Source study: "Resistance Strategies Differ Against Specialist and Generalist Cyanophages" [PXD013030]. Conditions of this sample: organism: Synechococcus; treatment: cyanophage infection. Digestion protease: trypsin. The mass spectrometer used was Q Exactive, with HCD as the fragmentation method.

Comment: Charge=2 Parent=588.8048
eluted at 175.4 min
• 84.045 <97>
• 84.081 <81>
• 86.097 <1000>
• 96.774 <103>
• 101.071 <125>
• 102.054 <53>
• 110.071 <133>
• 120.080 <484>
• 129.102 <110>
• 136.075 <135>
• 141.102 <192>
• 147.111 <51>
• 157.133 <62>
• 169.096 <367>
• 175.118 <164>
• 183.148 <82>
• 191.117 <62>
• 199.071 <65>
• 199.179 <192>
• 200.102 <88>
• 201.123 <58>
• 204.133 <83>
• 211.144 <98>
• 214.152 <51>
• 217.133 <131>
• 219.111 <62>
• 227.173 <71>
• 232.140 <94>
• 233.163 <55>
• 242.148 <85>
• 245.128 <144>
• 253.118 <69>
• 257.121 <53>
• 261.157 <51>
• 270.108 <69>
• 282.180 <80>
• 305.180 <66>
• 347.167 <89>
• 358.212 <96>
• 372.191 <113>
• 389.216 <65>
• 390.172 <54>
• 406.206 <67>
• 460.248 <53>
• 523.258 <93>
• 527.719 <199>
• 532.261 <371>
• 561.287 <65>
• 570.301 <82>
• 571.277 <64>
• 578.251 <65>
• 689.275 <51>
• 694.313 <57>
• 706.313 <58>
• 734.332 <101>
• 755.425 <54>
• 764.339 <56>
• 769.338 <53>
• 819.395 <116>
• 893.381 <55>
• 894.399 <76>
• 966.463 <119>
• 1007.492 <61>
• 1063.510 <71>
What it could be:
1) IPFLQSTHSF, probability 0.99
Modified residues: none
Chemical formula: C56H81N13O15
Monoisotopic mass: 1175.5975 Da
Error: -2.1 ppm
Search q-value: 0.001
Observed mass: 1175.595 Da
Specificity: one end was not made by the enzyme
Ions assigned:
• 84.045 <97> imm. Q-NH3
• 84.081 <81> n/a
• 86.097 <1000> imm. L/I
• 96.774 <103> n/a
• 101.071 <125> imm. Q
• 102.054 <53> n/a
• 110.071 <133> imm. H
• 120.080 <484> imm. F
• 129.102 <110> n/a
• 136.075 <135> n/a
• 141.102 <192> n/a
• 147.111 <51> n/a
• 157.133 <62> n/a
• 169.096 <367> n/a
• 175.118 <164> n/a
• 183.148 <82> a_2+
• 191.117 <62> n/a
• 199.071 <65> n/a
• 199.179 <192> n/a
• 200.102 <88> n/a
• 201.123 <58> n/a
• 204.133 <83> n/a
• 211.144 <98> b_2+
• 214.152 <51> n/a
• 217.133 <131> n/a
• 219.111 <62> n/a
• 227.173 <71> n/a
• 232.140 <94> n/a
• 233.163 <55> n/a
• 242.148 <85> n/a
• 245.128 <144> n/a
• 253.118 <69> y_2+
• 257.121 <53> n/a
• 261.157 <51> n/a
• 270.108 <69> n/a
• 282.180 <80> n/a
• 305.180 <66> n/a
• 347.167 <89> n/a
• 358.212 <96> b_3+
• 372.191 <113> n/a
• 389.216 <65> FLQ internal
• 390.172 <54> y_3+
• 406.206 <67> n/a
• 460.248 <53> n/a
• 523.258 <93> y_9-H2O++
• 527.719 <199> n/a
• 532.261 <371> y_9++
• 561.287 <65> n/a
• 570.301 <82> n/a
• 571.277 <64> n/a
• 578.251 <65> y_5+
• 689.275 <51> n/a
• 694.313 <57> n/a
• 706.313 <58> y_6+
• 734.332 <101> n/a
• 755.425 <54> n/a
• 764.339 <56> n/a
• 769.338 <53> n/a
• 819.395 <116> y_7+
• 893.381 <55> n/a
• 894.399 <76> n/a
• 966.463 <119> y_8+
• 1007.492 <61> n/a
• 1063.510 <71> y_9+